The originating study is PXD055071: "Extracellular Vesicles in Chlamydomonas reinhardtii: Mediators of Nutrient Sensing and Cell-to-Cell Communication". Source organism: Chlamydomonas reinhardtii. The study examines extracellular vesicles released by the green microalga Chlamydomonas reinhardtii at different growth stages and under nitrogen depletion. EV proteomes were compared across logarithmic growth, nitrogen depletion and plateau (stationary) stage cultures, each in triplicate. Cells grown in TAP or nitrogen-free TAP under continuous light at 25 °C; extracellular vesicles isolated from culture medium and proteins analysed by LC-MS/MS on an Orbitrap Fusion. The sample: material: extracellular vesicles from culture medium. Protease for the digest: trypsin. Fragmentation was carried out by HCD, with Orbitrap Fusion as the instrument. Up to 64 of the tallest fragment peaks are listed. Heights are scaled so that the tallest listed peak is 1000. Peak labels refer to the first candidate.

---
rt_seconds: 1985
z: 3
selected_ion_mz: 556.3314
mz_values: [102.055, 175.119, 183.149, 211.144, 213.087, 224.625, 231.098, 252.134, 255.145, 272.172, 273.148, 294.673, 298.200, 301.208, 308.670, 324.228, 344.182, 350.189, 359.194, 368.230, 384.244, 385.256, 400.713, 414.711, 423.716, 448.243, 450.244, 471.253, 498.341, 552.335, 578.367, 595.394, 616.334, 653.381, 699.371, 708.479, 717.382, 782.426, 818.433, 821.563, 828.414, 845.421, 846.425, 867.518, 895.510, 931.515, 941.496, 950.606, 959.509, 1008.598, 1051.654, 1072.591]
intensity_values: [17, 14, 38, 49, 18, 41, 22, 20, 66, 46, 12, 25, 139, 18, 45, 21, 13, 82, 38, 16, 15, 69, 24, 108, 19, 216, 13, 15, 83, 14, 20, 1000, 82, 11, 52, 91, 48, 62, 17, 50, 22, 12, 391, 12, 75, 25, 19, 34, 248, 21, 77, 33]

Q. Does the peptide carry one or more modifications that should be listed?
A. Reportable modification: yes; a TMT 6/10/11-plex tag on the N-terminus and oxidation on M2.

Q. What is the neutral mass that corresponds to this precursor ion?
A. 1665.972 Da, obtained as 3 × (m/z − 1.00728).

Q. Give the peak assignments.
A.
102.055: immonium E
175.119: y1
183.149: int. IP-CO
211.144: int. IP
213.087: int. TE-H2O
231.098: int. TE
255.145: y2-NH3
272.172: y2
298.200: y5²⁺
301.208: b1
324.228: int. LIP
344.182: int. TEL
368.230: y3-NH3
384.244: b2-CH4SO
385.256: y3
448.243: b2
498.341: y4
552.335: b4-CH4SO
578.367: y5-NH3
595.394: y5
616.334: b4
653.381: b5-CH4SO
699.371: b5-H2O
708.479: y6
717.382: b5
782.426: b6-CH4SO
818.433: a6
821.563: y7
828.414: b6-H2O
846.425: b6
895.510: b7-CH4SO
931.515: a7
941.496: b7-H2O
950.606: y8
959.509: b7
1008.598: b8-CH4SO
1051.654: y9
1072.591: b8

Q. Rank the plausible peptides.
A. [TMT6plex]-AM[Oxidation]PATELIPLLPR
Conf.: almost certain, 99%

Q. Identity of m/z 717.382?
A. m/z 717.382 is identified as b5, representing the first 5 residues (AMPAT), charge 1+.

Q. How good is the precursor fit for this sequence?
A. The m/z calculates to 556.3303, so the error is +2.0 ppm.

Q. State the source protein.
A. Calcium-transporting ATPase (CHLRE_16g681750v5, A0A2K3CV07), residues 673 to 685 (other genes whose proteins hold it: 1).

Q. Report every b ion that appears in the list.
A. b1, b2, b4, b5, b6, b7 and b8.